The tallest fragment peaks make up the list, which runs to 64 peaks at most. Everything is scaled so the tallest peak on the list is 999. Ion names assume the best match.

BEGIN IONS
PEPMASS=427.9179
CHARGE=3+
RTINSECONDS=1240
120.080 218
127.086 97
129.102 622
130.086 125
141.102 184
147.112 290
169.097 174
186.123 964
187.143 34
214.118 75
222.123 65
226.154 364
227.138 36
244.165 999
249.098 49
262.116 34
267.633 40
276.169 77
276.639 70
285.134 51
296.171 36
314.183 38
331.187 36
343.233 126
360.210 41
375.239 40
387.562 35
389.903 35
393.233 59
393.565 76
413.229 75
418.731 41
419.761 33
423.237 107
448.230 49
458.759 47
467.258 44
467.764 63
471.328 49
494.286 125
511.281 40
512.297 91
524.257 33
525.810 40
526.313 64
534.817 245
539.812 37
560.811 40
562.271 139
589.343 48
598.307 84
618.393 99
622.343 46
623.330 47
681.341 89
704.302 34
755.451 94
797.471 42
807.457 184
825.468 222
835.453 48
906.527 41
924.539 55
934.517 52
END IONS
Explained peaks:
y1+ 147.112
y2+ 244.165
y3+ 343.233
y4+ 471.328
y5+ 618.393
y6+ 755.451
y9++ 534.817
y10+++ 389.903
b2+ 214.118
y1-H2O+ 129.102
y1-NH3+ 130.086
y2-H2O+ 226.154
y2-NH3+ 227.138
b9-NH3++ 511.281
a2+ 186.123
int FK 276.169
int HF 285.134
int GKQ 314.183
int FKV 375.239
int HFK 413.229
int HFKV 512.297
immonium F 120.080
ID: NVGKQHFKVPK - high
Matched intensity: 62%; Bond coverage: 8 of 10; Protein: 4Fe-4S ferredoxin, iron-sulfur binding domain protein (Fjoh_2539, A5FGW2); Order not fixed by the main ion series: G3-Q5

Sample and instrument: Taxonomy: Flavobacterium johnsoniae UW101. Recorded for this sample: strain: UW101; extract: SDS-PAGE gel bands, trypsin digest. The proteins were cleaved with trypsin. Instrument used: Orbitrap Fusion Lumos.